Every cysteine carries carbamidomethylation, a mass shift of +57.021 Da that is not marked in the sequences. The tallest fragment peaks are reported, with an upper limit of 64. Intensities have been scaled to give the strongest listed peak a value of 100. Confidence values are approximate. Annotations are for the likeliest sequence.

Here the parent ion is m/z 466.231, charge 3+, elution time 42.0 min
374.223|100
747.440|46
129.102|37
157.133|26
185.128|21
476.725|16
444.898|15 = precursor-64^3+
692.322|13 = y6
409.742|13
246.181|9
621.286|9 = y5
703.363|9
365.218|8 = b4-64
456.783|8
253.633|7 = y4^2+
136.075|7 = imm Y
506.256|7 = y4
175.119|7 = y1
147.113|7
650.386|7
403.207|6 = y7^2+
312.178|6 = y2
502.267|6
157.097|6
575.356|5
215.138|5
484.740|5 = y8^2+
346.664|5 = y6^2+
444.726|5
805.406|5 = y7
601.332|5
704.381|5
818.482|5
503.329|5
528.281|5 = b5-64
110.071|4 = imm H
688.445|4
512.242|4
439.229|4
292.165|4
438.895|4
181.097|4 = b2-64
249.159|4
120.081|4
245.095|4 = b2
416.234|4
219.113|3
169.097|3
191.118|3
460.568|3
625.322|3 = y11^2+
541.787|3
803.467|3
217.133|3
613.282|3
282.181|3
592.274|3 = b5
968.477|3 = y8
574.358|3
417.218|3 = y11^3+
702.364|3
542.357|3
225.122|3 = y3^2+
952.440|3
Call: M[Oxidation]PALYIADGHHR
Est. probability: 99%
Monoisotopic mass: 1395.6718 Da
Explained intensity: 24%
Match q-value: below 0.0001
Order not shown by the fragments: A3-L4

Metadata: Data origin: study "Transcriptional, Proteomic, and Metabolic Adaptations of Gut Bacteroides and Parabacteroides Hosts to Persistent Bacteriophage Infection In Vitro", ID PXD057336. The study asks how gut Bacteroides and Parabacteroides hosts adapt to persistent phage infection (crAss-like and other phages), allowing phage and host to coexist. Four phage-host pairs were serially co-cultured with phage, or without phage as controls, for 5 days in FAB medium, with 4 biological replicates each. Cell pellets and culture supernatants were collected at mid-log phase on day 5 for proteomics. Proteins were proteolysed with trypsin. Fragmentation was carried out by HCD, with Orbitrap Exploris 480 as the instrument.